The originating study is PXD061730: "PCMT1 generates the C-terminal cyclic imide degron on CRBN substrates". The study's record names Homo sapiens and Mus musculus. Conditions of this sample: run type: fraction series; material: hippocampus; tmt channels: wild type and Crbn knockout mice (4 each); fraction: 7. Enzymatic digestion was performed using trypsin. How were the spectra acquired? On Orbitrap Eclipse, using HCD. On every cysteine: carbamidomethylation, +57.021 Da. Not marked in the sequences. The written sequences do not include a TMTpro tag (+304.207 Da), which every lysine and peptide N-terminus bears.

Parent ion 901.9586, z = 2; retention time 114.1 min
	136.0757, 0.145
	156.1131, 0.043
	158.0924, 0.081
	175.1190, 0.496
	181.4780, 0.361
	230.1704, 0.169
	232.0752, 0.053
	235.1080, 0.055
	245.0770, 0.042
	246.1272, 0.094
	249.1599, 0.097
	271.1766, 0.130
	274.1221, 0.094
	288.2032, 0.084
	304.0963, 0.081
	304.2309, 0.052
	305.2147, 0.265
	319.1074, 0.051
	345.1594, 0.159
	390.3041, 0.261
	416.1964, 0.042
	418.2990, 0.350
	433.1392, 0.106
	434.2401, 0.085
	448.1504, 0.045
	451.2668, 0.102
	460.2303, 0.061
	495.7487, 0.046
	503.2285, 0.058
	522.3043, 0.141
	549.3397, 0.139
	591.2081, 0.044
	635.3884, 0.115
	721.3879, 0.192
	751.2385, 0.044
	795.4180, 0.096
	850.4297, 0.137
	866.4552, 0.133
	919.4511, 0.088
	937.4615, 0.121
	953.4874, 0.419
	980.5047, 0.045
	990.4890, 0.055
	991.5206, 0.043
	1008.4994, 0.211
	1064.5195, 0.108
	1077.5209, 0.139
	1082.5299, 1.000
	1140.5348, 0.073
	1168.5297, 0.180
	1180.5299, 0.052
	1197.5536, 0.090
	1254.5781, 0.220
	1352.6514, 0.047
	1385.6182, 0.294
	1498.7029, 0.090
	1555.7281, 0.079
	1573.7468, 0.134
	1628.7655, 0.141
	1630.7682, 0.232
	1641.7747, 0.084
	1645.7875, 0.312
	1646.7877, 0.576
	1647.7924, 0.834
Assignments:
y1	175.1190
y2	288.2032
y3	451.2668
y4	522.3043
y5	635.3884
y6	795.4180
y7	866.4552
y8	953.4874
y9	1082.5299
y10	1197.5536
y11	1254.5781
y12	1385.6182
b1	418.2990
b2	549.3397
b4	721.3879
b5	850.4297
b6	937.4615
b7	1008.4994
b8	1168.5297
b10	1352.6514
y1-NH3	158.0924
y2-NH3	271.1766
y3-NH3	434.2401
y9-H2O	1064.5195
y10-NH3	1180.5299
b6-H2O	919.4511
b7-H2O	990.4890
a1	390.3041
a7	980.5047
a8	1140.5348
int AC	232.0752
int AY	235.1080
int DE	245.0770
int CI-CO	246.1272
int CI	274.1221
int MGD	304.0963
int SAC	319.1074
int ACI	345.1594
int ACIA	416.1964
int MGDE	433.1392
int ESAC	448.1504
Y immonium	136.0757
whole tag	305.2147
Best match: LMGDESACIAYIR - almost certain, 99%
Elemental formula: C71[13C]7H128N18[15N]2O24S2; Precursor mass error: -0.0 ppm; Matched intensity: 65%; Bonds covered: 12 of 12; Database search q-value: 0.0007; Order not fixed by the main ion series: none